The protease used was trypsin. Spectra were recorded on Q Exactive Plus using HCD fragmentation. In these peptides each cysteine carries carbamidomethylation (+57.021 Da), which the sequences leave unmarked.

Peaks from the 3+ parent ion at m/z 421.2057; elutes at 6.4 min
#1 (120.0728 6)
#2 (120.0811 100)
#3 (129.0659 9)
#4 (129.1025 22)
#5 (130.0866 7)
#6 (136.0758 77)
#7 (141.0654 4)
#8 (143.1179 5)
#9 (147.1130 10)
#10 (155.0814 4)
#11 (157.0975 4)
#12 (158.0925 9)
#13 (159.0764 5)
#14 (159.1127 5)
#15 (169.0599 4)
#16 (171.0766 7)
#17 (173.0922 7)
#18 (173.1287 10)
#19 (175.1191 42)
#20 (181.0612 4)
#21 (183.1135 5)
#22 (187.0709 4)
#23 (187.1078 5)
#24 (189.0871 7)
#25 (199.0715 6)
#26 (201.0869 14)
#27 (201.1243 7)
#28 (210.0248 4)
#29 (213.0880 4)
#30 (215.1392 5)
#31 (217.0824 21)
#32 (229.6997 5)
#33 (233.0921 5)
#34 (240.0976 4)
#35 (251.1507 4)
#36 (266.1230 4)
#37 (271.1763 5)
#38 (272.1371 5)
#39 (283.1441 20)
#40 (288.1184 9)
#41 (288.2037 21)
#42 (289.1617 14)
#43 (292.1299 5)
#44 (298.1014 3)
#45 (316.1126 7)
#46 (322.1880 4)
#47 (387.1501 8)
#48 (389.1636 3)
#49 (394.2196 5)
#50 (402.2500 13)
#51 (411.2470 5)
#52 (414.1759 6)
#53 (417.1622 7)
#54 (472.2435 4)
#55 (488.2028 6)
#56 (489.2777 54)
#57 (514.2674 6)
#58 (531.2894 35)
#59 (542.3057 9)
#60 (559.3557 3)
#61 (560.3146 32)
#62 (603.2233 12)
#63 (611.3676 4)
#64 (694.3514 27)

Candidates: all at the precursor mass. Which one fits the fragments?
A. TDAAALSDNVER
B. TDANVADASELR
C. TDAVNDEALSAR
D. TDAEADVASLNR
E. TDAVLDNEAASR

The peptide is TDAEADVASLNR (D). In terms of matched b and y ions, the counts are 3 for A, 4 for B, 3 for C, 10 for D and 3 for E.

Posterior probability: 99%
Peaks accounted for:
m/z 158.09: y1-17
m/z 175.12: y1
m/z 189.09: a2
m/z 199.07: b2-18
m/z 217.08: b2
m/z 272.14: y2-17
m/z 288.12: b3
m/z 289.16: y2
m/z 298.10: internal-DAE-18
m/z 316.11: internal-DAE
m/z 387.15: internal-DAEA
m/z 389.16: a4
m/z 402.25: y3
m/z 417.16: b4
m/z 488.20: b5
m/z 489.28: y4
m/z 514.27: y10-18^2+
m/z 542.31: y5-18
m/z 560.31: y5
m/z 603.22: b6